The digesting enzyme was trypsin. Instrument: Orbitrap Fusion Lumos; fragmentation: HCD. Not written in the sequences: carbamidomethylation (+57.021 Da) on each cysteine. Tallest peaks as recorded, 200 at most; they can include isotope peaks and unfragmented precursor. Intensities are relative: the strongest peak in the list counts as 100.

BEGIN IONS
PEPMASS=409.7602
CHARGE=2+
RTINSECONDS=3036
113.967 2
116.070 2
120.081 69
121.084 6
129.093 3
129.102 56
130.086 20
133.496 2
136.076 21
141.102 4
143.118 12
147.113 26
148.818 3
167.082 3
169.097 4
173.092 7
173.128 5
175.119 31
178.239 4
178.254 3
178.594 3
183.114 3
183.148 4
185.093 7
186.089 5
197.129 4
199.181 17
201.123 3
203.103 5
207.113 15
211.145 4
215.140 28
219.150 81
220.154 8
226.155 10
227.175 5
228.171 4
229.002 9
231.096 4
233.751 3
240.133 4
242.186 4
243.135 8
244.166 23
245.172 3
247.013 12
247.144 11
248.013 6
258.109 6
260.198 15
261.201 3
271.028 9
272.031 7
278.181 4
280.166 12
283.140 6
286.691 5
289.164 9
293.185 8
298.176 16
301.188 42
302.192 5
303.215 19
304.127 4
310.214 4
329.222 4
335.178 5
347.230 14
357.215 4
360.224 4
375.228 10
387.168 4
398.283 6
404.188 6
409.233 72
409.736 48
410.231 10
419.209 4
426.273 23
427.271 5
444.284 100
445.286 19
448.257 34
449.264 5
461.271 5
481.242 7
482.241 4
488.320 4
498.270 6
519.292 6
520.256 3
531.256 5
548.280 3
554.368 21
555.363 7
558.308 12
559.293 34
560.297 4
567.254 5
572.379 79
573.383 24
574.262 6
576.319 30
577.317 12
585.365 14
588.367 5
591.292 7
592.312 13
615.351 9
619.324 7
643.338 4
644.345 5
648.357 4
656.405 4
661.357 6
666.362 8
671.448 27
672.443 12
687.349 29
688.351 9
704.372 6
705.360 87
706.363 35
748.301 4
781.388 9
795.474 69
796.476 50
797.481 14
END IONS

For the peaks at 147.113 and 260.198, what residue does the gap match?
The interval measures 113.085 and matches leucine or isoleucine (L/I), residue mass 113.084.

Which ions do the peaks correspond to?
120.08 (imm. F), 121.08 (imm. F M+1), 129.10 (y1-H2O), 130.09 (y1-NH3), 147.11 (y1), 219.15 (a2), 220.15 (a2 M+1), 242.19 (y2-H2O), 247.14 (b2), 260.20 (y2), 261.20 (y2 M+1), 278.18 (y5-NH3(2+)), 280.17 (b5(2+)), 286.69 (y5(2+)), 298.18 (PSL internal), 329.22 (y3-H2O), 347.23 (y3), 426.27 (y4-H2O), 444.28 (y4), 445.29 (y4 M+1), 554.37 (y5-H2O), 572.38 (y5), 573.38 (y5 M+1), 671.45 (y6)

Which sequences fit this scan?
FVKPSLK (confidence 98%)
Likely also present: IEQFGPK/2 at m/z 409.72, with 243.14 (b2), 244.17 (y2), 301.19 (y3), 448.26 (y4), 576.32 (y5), 705.36 (y6)